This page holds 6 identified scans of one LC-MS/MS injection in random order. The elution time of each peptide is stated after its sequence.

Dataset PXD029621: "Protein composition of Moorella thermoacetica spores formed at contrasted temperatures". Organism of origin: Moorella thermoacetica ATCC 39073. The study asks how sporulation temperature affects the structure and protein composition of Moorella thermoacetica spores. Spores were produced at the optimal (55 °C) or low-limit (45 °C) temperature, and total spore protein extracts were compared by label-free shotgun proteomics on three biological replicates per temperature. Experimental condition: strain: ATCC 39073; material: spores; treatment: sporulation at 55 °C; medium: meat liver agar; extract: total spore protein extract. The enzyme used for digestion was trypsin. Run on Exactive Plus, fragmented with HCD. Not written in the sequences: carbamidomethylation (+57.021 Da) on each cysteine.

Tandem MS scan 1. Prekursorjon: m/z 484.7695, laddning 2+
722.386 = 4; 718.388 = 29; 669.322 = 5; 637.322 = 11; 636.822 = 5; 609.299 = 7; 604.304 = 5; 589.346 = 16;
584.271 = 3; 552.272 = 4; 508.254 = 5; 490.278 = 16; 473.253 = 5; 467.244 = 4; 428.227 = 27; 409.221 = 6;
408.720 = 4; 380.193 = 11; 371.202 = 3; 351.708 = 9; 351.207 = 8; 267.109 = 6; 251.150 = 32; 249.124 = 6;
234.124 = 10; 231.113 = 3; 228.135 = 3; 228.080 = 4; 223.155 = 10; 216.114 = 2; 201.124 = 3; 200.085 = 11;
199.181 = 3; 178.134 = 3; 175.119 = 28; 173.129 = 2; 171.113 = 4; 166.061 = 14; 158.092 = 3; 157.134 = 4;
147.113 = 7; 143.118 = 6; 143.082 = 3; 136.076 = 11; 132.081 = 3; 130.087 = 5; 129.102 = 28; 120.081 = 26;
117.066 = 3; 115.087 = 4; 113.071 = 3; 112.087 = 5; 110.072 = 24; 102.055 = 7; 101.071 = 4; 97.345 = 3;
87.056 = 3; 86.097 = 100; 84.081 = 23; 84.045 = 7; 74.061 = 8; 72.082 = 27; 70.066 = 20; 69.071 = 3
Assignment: LHEVPFAR - 0.99
Assignments:
722.386 = 4 = ?; 718.388 = 29 = y6; 669.322 = 5 = ?; 637.322 = 11 = ?; 636.822 = 5 = ?; 609.299 = 7 = ?; 604.304 = 5 = ?; 589.346 = 16 = y5;
584.271 = 3 = ?; 552.272 = 4 = ?; 508.254 = 5 = ?; 490.278 = 16 = y4; 473.253 = 5 = y4-NH3; 467.244 = 4 = ?; 428.227 = 27 = y7(2+); 409.221 = 6 = ?;
408.720 = 4 = ?; 380.193 = 11 = b3; 371.202 = 3 = ?; 351.708 = 9 = ?; 351.207 = 8 = ?; 267.109 = 6 = internal HE; 251.150 = 32 = b2; 249.124 = 6 = ?;
234.124 = 10 = ?; 231.113 = 3 = ?; 228.135 = 3 = ?; 228.080 = 4 = ?; 223.155 = 10 = a2; 216.114 = 2 = ?; 201.124 = 3 = ?; 200.085 = 11 = ?;
199.181 = 3 = ?; 178.134 = 3 = ?; 175.119 = 28 = y1; 173.129 = 2 = ?; 171.113 = 4 = ?; 166.061 = 14 = ?; 158.092 = 3 = y1-NH3; 157.134 = 4 = ?;
147.113 = 7 = ?; 143.118 = 6 = ?; 143.082 = 3 = ?; 136.076 = 11 = ?; 132.081 = 3 = ?; 130.087 = 5 = ?; 129.102 = 28 = ?; 120.081 = 26 = imm(F);
117.066 = 3 = ?; 115.087 = 4 = ?; 113.071 = 3 = ?; 112.087 = 5 = imm(R-NH3); 110.072 = 24 = imm(H); 102.055 = 7 = imm(E); 101.071 = 4 = ?; 97.345 = 3 = ?;
87.056 = 3 = ?; 86.097 = 100 = imm(L/I); 84.081 = 23 = ?; 84.045 = 7 = imm(E-H2O); 74.061 = 8 = ?; 72.082 = 27 = imm(V); 70.066 = 20 = imm(P); 69.071 = 3 = ?
Recorded at 31.0 min

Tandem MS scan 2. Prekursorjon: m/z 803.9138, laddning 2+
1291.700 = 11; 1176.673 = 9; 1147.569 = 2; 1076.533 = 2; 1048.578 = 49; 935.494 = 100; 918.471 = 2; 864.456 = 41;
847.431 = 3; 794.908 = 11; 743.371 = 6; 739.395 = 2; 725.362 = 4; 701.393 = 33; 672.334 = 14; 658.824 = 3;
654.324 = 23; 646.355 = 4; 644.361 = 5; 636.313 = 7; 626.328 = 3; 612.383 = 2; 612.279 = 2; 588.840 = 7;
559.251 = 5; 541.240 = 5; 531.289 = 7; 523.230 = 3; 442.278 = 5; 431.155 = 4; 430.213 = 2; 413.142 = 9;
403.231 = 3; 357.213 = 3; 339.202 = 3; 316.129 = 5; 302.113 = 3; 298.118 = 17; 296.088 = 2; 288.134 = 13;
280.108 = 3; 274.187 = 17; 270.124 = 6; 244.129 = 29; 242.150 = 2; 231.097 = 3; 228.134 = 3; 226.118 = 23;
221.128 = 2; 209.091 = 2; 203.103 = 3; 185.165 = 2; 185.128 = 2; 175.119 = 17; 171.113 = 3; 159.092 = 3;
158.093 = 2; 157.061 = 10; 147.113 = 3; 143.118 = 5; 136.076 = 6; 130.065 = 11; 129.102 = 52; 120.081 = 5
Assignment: EWDKIAYGIQEVR - 0.99
Assignments:
1291.700 = 11 = y11; 1176.673 = 9 = y10; 1147.569 = 2 = ?; 1076.533 = 2 = b9; 1048.578 = 49 = y9; 935.494 = 100 = y8; 918.471 = 2 = y8-NH3; 864.456 = 41 = y7;
847.431 = 3 = y7-NH3; 794.908 = 11 = prec-H2O(2+); 743.371 = 6 = b6; 739.395 = 2 = y12(2+); 725.362 = 4 = b6-H2O; 701.393 = 33 = y6; 672.334 = 14 = b5; 658.824 = 3 = ?;
654.324 = 23 = b5-H2O; 646.355 = 4 = y11(2+); 644.361 = 5 = ?; 636.313 = 7 = ?; 626.328 = 3 = ?; 612.383 = 2 = ?; 612.279 = 2 = ?; 588.840 = 7 = y10(2+);
559.251 = 5 = b4; 541.240 = 5 = b4-H2O; 531.289 = 7 = y4; 523.230 = 3 = ?; 442.278 = 5 = ?; 431.155 = 4 = b3; 430.213 = 2 = ?; 413.142 = 9 = b3-H2O;
403.231 = 3 = y3; 357.213 = 3 = internal DKI; 339.202 = 3 = ?; 316.129 = 5 = b2; 302.113 = 3 = internal WD; 298.118 = 17 = b2-H2O; 296.088 = 2 = ?; 288.134 = 13 = a2;
280.108 = 3 = ?; 274.187 = 17 = y2; 270.124 = 6 = ?; 244.129 = 29 = internal DK; 242.150 = 2 = internal IQ; 231.097 = 3 = ?; 228.134 = 3 = ?; 226.118 = 23 = ?;
221.128 = 2 = ?; 209.091 = 2 = ?; 203.103 = 3 = ?; 185.165 = 2 = ?; 185.128 = 2 = internal IA; 175.119 = 17 = y1; 171.113 = 3 = internal GI; 159.092 = 3 = imm(W);
158.093 = 2 = y1-NH3; 157.061 = 10 = ?; 147.113 = 3 = ?; 143.118 = 5 = internal GI-CO; 136.076 = 6 = imm(Y); 130.065 = 11 = ?; 129.102 = 52 = ?; 120.081 = 5 = ?
Recorded at 52.2 min

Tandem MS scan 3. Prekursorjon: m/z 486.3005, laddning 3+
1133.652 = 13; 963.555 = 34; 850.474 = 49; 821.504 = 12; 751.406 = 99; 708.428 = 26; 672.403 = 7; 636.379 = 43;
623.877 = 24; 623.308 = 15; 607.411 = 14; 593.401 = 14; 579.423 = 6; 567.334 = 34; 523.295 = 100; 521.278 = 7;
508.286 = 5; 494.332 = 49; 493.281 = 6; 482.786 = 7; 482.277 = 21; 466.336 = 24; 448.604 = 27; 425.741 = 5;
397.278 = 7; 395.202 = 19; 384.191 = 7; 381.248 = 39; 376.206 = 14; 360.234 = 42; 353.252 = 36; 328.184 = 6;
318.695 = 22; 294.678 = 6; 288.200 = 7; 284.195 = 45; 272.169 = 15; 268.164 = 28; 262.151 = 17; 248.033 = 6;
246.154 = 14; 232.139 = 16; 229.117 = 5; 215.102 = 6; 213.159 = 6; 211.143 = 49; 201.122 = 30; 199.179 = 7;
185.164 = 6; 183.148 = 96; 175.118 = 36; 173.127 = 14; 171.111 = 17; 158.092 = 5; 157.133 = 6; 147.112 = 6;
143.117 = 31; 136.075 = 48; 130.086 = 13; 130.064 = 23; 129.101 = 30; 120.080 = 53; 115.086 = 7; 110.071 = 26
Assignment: LPLGILVDIYGRK - 0.99
Assignments:
1133.652 = 13 = y10; 963.555 = 34 = y8; 850.474 = 49 = y7; 821.504 = 12 = b8; 751.406 = 99 = y6; 708.428 = 26 = ?; 672.403 = 7 = y12(2+); 636.379 = 43 = y5;
623.877 = 24 = y11(2+); 623.308 = 15 = ?; 607.411 = 14 = b6; 593.401 = 14 = internal PLGILV; 579.423 = 6 = a6; 567.334 = 34 = y10(2+); 523.295 = 100 = y4; 521.278 = 7 = ?;
508.286 = 5 = ?; 494.332 = 49 = b5; 493.281 = 6 = ?; 482.786 = 7 = ?; 482.277 = 21 = ?; 466.336 = 24 = a5; 448.604 = 27 = y12(3+); 425.741 = 5 = y7(2+);
397.278 = 7 = internal LGIL; 395.202 = 19 = ?; 384.191 = 7 = ?; 381.248 = 39 = b4; 376.206 = 14 = y6(2+); 360.234 = 42 = y3; 353.252 = 36 = a4; 328.184 = 6 = internal LVD;
318.695 = 22 = y5(2+); 294.678 = 6 = ?; 288.200 = 7 = ?; 284.195 = 45 = internal LGI; 272.169 = 15 = ?; 268.164 = 28 = internal PLG; 262.151 = 17 = y4(2+); 248.033 = 6 = ?;
246.154 = 14 = ?; 232.139 = 16 = ?; 229.117 = 5 = internal DI; 215.102 = 6 = internal VD; 213.159 = 6 = internal LV; 211.143 = 49 = b2; 201.122 = 30 = internal DI-CO; 199.179 = 7 = ?;
185.164 = 6 = internal LV-CO; 183.148 = 96 = a2; 175.118 = 36 = ?; 173.127 = 14 = ?; 171.111 = 17 = internal LG; 158.092 = 5 = ?; 157.133 = 6 = ?; 147.112 = 6 = y1;
143.117 = 31 = internal LG-CO; 136.075 = 48 = imm(Y); 130.086 = 13 = y1-NH3; 130.064 = 23 = ?; 129.101 = 30 = y1-H2O; 120.080 = 53 = ?; 115.086 = 7 = ?; 110.071 = 26 = ?
Recorded at 70.0 min

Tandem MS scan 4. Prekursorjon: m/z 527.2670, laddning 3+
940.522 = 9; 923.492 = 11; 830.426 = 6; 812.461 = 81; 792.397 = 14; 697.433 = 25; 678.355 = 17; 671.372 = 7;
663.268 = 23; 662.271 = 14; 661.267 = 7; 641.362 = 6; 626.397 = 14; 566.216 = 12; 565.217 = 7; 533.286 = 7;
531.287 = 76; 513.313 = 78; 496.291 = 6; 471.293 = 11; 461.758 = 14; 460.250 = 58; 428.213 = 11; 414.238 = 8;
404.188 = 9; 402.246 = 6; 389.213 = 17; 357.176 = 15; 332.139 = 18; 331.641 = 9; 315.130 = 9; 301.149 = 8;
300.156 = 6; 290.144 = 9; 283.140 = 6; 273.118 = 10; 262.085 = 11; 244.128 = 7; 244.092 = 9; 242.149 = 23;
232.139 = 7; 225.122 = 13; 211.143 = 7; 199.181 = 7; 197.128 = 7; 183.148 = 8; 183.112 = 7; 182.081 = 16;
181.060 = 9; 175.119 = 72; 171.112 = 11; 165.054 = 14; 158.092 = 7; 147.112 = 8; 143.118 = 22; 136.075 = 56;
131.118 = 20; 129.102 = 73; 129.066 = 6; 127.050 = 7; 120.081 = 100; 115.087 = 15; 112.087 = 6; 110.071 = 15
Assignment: GDKILNM[Oxidation]NFAAVDR - 0.99
Assignments:
940.522 = 9 = ?; 923.492 = 11 = ?; 830.426 = 6 = ?; 812.461 = 81 = ?; 792.397 = 14 = y7; 697.433 = 25 = ?; 678.355 = 17 = y6; 671.372 = 7 = ?;
663.268 = 23 = ?; 662.271 = 14 = ?; 661.267 = 7 = ?; 641.362 = 6 = b6; 626.397 = 14 = ?; 566.216 = 12 = ?; 565.217 = 7 = ?; 533.286 = 7 = ?;
531.287 = 76 = y5; 513.313 = 78 = ?; 496.291 = 6 = ?; 471.293 = 11 = ?; 461.758 = 14 = ?; 460.250 = 58 = y4; 428.213 = 11 = ?; 414.238 = 8 = b4;
404.188 = 9 = internal NFAA; 402.246 = 6 = ?; 389.213 = 17 = y3; 357.176 = 15 = internal AAVD; 332.139 = 18 = ?; 331.641 = 9 = ?; 315.130 = 9 = ?; 301.149 = 8 = b3;
300.156 = 6 = ?; 290.144 = 9 = y2; 283.140 = 6 = b3-H2O; 273.118 = 10 = y2-NH3; 262.085 = 11 = ?; 244.128 = 7 = ?; 244.092 = 9 = ?; 242.149 = 23 = internal AAV;
232.139 = 7 = ?; 225.122 = 13 = ?; 211.143 = 7 = ?; 199.181 = 7 = ?; 197.128 = 7 = ?; 183.148 = 8 = ?; 183.112 = 7 = ?; 182.081 = 16 = ?;
181.060 = 9 = ?; 175.119 = 72 = y1; 171.112 = 11 = ?; 165.054 = 14 = ?; 158.092 = 7 = y1-NH3; 147.112 = 8 = ?; 143.118 = 22 = ?; 136.075 = 56 = ?;
131.118 = 20 = ?; 129.102 = 73 = ?; 129.066 = 6 = ?; 127.050 = 7 = ?; 120.081 = 100 = imm(F); 115.087 = 15 = ?; 112.087 = 6 = imm(R-NH3); 110.071 = 15 = ?
Recorded at 41.9 min

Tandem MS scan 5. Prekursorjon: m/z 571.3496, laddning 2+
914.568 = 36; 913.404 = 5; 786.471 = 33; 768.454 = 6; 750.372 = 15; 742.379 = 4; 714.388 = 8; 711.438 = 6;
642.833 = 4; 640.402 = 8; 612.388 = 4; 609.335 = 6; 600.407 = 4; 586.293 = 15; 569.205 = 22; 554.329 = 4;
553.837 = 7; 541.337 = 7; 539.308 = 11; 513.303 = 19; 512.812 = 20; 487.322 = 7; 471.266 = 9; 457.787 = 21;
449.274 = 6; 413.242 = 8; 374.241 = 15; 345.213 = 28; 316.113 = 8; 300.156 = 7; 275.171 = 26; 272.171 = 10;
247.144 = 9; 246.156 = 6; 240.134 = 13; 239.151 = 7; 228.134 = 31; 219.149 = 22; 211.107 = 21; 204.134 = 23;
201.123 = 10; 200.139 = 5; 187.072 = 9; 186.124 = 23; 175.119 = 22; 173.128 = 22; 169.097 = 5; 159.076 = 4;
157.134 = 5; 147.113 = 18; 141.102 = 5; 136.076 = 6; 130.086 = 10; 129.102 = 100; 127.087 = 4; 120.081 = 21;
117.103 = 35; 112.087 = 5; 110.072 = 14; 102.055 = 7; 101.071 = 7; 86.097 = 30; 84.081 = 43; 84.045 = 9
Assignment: VQKGEIIVAGK - 0.99
Assignments:
914.568 = 36 = y9; 913.404 = 5 = ?; 786.471 = 33 = y8; 768.454 = 6 = b7; 750.372 = 15 = ?; 742.379 = 4 = ?; 714.388 = 8 = ?; 711.438 = 6 = y7-H2O;
642.833 = 4 = ?; 640.402 = 8 = ?; 612.388 = 4 = ?; 609.335 = 6 = ?; 600.407 = 4 = y6; 586.293 = 15 = ?; 569.205 = 22 = ?; 554.329 = 4 = ?;
553.837 = 7 = ?; 541.337 = 7 = ?; 539.308 = 11 = ?; 513.303 = 19 = y10-NH3(2+); 512.812 = 20 = y10-H2O(2+); 487.322 = 7 = y5; 471.266 = 9 = ?; 457.787 = 21 = y9(2+);
449.274 = 6 = y9-NH3(2+); 413.242 = 8 = internal GEII; 374.241 = 15 = y4; 345.213 = 28 = ?; 316.113 = 8 = ?; 300.156 = 7 = internal GEI; 275.171 = 26 = y3; 272.171 = 10 = ?;
247.144 = 9 = ?; 246.156 = 6 = ?; 240.134 = 13 = ?; 239.151 = 7 = ?; 228.134 = 31 = b2; 219.149 = 22 = ?; 211.107 = 21 = b2-NH3; 204.134 = 23 = y2;
201.123 = 10 = ?; 200.139 = 5 = a2; 187.072 = 9 = ?; 186.124 = 23 = y2-H2O; 175.119 = 22 = ?; 173.128 = 22 = ?; 169.097 = 5 = ?; 159.076 = 4 = ?;
157.134 = 5 = ?; 147.113 = 18 = y1; 141.102 = 5 = ?; 136.076 = 6 = ?; 130.086 = 10 = y1-NH3; 129.102 = 100 = y1-H2O; 127.087 = 4 = ?; 120.081 = 21 = ?;
117.103 = 35 = ?; 112.087 = 5 = ?; 110.072 = 14 = ?; 102.055 = 7 = imm(E); 101.071 = 7 = imm(Q); 86.097 = 30 = imm(L/I); 84.081 = 43 = imm(K-NH3); 84.045 = 9 = imm(E-H2O)
Recorded at 21.8 min

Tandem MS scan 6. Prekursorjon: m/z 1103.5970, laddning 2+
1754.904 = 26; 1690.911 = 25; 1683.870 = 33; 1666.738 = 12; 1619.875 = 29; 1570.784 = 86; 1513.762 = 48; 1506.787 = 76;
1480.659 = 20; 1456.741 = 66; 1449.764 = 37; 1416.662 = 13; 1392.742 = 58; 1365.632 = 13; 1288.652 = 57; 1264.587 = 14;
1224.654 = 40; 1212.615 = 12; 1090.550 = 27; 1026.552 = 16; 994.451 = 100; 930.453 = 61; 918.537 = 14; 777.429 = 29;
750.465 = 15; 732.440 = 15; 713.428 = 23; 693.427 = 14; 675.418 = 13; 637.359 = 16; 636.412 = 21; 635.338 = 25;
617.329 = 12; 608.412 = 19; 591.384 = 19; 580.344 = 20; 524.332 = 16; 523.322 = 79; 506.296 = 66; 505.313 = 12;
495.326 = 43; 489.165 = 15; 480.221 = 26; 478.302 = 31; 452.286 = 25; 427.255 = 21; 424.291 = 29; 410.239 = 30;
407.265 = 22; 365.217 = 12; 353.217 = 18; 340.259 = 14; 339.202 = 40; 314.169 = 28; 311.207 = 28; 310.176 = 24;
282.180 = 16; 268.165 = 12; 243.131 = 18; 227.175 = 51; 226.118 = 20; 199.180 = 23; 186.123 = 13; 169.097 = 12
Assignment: LGPALALGGPAPTPTDALITM[Oxidation]GR - 0.99
Assignments:
1754.904 = 26 = y18; 1690.911 = 25 = y18-CH4SO; 1683.870 = 33 = y17; 1666.738 = 12 = ?; 1619.875 = 29 = y17-CH4SO; 1570.784 = 86 = y16; 1513.762 = 48 = y15; 1506.787 = 76 = y16-CH4SO;
1480.659 = 20 = ?; 1456.741 = 66 = y14; 1449.764 = 37 = y15-CH4SO; 1416.662 = 13 = ?; 1392.742 = 58 = y14-CH4SO; 1365.632 = 13 = ?; 1288.652 = 57 = y12; 1264.587 = 14 = ?;
1224.654 = 40 = y12-CH4SO; 1212.615 = 12 = ?; 1090.550 = 27 = y10; 1026.552 = 16 = y10-CH4SO; 994.451 = 100 = ?; 930.453 = 61 = ?; 918.537 = 14 = b11; 777.429 = 29 = y7;
750.465 = 15 = ?; 732.440 = 15 = b9-H2O; 713.428 = 23 = y7-CH4SO; 693.427 = 14 = b8; 675.418 = 13 = b8-H2O; 637.359 = 16 = ?; 636.412 = 21 = b7; 635.338 = 25 = ?;
617.329 = 12 = ?; 608.412 = 19 = a7; 591.384 = 19 = ?; 580.344 = 20 = ?; 524.332 = 16 = ?; 523.322 = 79 = b6; 506.296 = 66 = ?; 505.313 = 12 = b6-H2O;
495.326 = 43 = a6; 489.165 = 15 = ?; 480.221 = 26 = y4; 478.302 = 31 = ?; 452.286 = 25 = b5; 427.255 = 21 = ?; 424.291 = 29 = a5; 410.239 = 30 = ?;
407.265 = 22 = ?; 365.217 = 12 = ?; 353.217 = 18 = internal PALA; 340.259 = 14 = ?; 339.202 = 40 = b4; 314.169 = 28 = ?; 311.207 = 28 = a4; 310.176 = 24 = ?;
282.180 = 16 = internal PAL; 268.165 = 12 = b3; 243.131 = 18 = ?; 227.175 = 51 = ?; 226.118 = 20 = internal GPA; 199.180 = 23 = ?; 186.123 = 13 = ?; 169.097 = 12 = ?
Recorded at 65.6 min